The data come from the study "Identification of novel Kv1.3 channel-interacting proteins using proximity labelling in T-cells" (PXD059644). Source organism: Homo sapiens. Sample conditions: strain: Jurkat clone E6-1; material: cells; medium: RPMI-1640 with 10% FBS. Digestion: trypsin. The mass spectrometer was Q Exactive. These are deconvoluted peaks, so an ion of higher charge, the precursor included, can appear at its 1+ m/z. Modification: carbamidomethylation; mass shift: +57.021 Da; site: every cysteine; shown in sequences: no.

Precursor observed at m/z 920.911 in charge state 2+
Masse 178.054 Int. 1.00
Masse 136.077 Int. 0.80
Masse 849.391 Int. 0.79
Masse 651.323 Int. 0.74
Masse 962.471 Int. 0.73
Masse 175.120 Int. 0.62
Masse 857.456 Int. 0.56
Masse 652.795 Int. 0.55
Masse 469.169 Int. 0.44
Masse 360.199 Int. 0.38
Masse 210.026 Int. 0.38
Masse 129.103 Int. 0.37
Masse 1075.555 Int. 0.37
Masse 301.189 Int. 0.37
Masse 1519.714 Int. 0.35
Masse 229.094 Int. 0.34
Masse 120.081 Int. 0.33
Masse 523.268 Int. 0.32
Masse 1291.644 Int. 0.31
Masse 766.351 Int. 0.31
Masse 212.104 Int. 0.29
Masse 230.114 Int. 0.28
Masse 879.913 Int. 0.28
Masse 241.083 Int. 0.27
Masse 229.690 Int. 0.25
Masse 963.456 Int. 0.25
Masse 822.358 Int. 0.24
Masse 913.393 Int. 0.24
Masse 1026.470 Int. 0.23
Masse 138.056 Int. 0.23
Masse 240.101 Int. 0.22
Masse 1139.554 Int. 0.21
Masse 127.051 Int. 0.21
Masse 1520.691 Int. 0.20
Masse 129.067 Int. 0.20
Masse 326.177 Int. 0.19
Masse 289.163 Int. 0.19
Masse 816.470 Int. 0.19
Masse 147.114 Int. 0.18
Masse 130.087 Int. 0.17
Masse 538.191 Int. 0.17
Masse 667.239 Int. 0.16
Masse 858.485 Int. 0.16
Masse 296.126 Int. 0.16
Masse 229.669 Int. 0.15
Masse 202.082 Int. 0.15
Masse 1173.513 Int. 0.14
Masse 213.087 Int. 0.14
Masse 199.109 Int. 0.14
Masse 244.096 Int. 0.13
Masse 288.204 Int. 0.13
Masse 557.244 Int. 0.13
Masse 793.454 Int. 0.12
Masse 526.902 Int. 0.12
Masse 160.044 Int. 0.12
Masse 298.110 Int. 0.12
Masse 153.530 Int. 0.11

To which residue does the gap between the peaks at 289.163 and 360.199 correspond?
The difference is 71.036, which corresponds to alanine (A), residue mass 71.037.

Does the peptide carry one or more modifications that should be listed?
Yes, the peptide carries oxidation on M10.

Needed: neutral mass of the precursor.
A neutral mass of 1839.807 Da follows from (m/z − 1.00728) × 2.

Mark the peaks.
175.120 is y1, 289.163 is y2, 360.199 is y3, 523.268 is y4, 651.323 is y5, 766.351 is y6, 913.393 is y7, 1026.470 is y8, 1139.554 is y9, 849.391 is y7-CH4SO, 962.471 is y8-CH4SO, 1075.555 is y9-CH4SO, 1519.714 is y14-CH4SO, 240.101 is b2-H2O, 241.083 is b2-NH3, 469.169 is b5-NH3, 230.114 is a2, 229.094 is internal-GGN, 136.077 is imm Y

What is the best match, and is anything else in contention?
QEGGNSELIM[Oxidation]DQYANR (firm)

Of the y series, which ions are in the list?
y1, y2, y3, y4, y5, y6, y7, y8 and y9.